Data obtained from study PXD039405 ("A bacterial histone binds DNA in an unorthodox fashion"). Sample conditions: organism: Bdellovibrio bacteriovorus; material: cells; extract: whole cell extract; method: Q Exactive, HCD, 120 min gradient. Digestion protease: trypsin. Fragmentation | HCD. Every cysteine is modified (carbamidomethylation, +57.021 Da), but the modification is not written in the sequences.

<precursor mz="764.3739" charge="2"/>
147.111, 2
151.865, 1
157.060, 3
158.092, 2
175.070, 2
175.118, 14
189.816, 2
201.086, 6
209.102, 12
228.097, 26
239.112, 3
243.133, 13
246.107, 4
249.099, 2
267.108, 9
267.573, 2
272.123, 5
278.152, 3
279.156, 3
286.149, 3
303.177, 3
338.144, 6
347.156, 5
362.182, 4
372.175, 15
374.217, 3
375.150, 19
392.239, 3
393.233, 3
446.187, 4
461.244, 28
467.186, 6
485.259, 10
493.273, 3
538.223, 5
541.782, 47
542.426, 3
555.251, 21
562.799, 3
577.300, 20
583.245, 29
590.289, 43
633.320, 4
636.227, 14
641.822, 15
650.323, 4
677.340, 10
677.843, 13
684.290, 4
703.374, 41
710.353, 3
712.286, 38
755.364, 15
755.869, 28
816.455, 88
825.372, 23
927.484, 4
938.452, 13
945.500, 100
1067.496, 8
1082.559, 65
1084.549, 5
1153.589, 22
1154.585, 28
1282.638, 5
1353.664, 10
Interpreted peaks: y1 = 175.118; y2 = 303.177; y3 = 374.217; y4 = 461.244; y5 = 590.289; y6 = 703.374; y7 = 816.455; y8 = 945.500; y9 = 1082.559; y9^2+ = 541.782; y10 = 1153.589; y10^2+ = 577.300; y11 = 1282.638; y11^2+ = 641.822; y12 = 1353.664; y12^2+ = 677.340; b2 = 175.070; b3 = 246.107; b4 = 375.150; b5 = 446.187; b6 = 583.245; b7 = 712.286; b8 = 825.372; b9 = 938.452; b10 = 1067.496; y1-17 = 158.092; y2-17 = 286.149; y8-18 = 927.484; b2-18 = 157.060; b3-18 = 228.097; a4 = 347.156; a6 = 555.251; a7 = 684.290; precursor-18^2+ = 755.364; int(AE) = 201.086; int(AH) = 209.102; int(HE-28) = 239.112; int(EL) = 243.133; int(HE-18) = 249.099; int(HE) = 267.108; int(AEA) = 272.123; int(EAH) = 338.144; int(EAHE) = 467.186; int(ELIE) = 485.259; int(HELI) = 493.273; y12^2+ isotope = 677.843; y10 isotope = 1154.585
Sequence: SSAEAHELIESAQR
Match confidence: 99%
Modifications: none | Mass error: +0.5 ppm | Matched intensity: 89% | Cleavages seen: 12 of 13 | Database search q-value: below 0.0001 | Source protein: Pyruvate carboxylase (Bd3578, Q6MHG7) | Position in protein: 175-188 | Neutral mass: 1526.733 Da